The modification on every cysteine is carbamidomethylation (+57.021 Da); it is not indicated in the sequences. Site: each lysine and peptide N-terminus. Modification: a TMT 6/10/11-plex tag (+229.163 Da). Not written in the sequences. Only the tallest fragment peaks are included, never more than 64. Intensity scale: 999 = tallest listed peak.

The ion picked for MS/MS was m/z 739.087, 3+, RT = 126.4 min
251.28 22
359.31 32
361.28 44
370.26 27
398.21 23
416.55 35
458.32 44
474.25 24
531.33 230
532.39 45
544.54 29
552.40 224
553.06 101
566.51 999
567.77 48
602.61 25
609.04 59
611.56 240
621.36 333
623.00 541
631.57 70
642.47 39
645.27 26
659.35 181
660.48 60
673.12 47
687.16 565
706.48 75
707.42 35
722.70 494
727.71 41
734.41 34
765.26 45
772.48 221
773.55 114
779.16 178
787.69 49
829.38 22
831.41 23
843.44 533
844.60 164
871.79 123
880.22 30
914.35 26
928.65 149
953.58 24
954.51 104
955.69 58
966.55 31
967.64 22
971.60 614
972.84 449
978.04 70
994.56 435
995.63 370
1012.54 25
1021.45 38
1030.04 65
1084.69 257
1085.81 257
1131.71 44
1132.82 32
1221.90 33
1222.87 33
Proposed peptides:
- EVYLPYHIQALQGLVSR [0.99]
Modified residues: only the fixed ones
Elemental formula: C100[13C]4H164N25[15N]O27
Intensity explained: 71%
Bonds covered: 14 of 16
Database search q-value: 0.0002
Protein match: SPFH domain/Band 7 family protein (PAPYR_3685, A0ABQ8UNB1)
Protein positions: 308-324
Fragment assignments: 361.28 [y3 +VSR], 474.25 [y4 +L], 531.33 [y5 +G], 659.35 [y6 +Q], 772.48 [y7 +L], 971.60 [y9 +QA], 1084.69 [y10 +I], 611.56 [y11^2+ +H], 359.31 [b1 +E], 458.32 [b2 +V], 621.36 [b3 +Y], 734.41 [b4 +L], 831.41 [b5 +P], 994.56 [b6 +Y], 1131.71 [b7 +H], 566.51 [b7^2+], 623.00 [b8^2+ +I], 687.16 [b9^2+ +Q], 722.70 [b10^2+ +A], 779.16 [b11^2+ +L], 871.79 [b13^2+ +QG], 953.58 [y9-H2O], 954.51 [y9-NH3], 706.48 [a4], 966.55 [a6], 843.44 [y8 or b12^2+], 532.39 [y5 isotope], 660.48 [y6 isotope], 773.55 [y7 isotope], 955.69 [y9-NH3 isotope], 1132.82 [b7 isotope]

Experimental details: Biological source: Paratrimastix pyriformis. The sample: material: cells; tmt channels: differential centrifugation subcellular fractions (LOPIT). The protein sample was treated with trypsin for digestion. Spectra were recorded on Orbitrap Fusion using CID fragmentation. Expect fragment mass errors of up to 0.5 m/z.